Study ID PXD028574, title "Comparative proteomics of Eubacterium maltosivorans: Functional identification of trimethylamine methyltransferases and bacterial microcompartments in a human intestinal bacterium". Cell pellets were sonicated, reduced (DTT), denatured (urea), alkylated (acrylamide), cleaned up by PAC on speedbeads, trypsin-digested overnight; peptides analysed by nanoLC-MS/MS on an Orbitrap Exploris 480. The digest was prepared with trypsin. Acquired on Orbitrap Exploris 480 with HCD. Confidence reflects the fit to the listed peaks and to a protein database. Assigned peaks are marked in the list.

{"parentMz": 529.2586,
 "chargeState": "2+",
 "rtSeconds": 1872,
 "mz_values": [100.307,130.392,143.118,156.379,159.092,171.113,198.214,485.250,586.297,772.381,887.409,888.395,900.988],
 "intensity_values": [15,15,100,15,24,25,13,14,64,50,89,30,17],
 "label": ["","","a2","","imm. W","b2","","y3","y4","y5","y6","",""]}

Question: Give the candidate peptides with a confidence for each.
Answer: GIDWTFYR
Estimated probability: 0.99

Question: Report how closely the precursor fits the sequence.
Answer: Expected m/z 529.2587; deviation -0.2 ppm.